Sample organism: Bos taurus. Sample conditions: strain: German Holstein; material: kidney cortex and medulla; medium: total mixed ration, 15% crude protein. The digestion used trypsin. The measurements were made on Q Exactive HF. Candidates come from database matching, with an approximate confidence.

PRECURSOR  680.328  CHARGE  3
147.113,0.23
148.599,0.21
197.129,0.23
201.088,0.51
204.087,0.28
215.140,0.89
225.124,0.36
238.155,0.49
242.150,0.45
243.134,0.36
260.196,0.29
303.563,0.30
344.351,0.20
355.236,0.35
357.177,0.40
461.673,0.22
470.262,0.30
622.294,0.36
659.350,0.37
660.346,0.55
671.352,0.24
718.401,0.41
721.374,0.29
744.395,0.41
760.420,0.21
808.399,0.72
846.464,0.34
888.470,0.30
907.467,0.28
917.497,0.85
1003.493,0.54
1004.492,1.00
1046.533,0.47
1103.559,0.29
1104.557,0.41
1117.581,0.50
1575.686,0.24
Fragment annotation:
808.399 y7
242.150 b2
357.177 b3
622.294 y5
225.124 b2-NH3
470.262 b4
721.374 y6
907.467 y8
Suggested sequence: LQDIINC(+71.04)NM(+15.99)VSVAQM(+15.99)TR (strong, 90%)
PTMs: propionamide on C7, oxidation on M9 and oxidation on M15
Elemental formula: C82H143N25O29S3
Calculated mass: 2037.9646 Da
Explained intensity: 21%
Cleavages seen: 7 of 16
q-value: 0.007
Residues whose order the peaks leave open: L1-Q2, I5-M9, A13-R17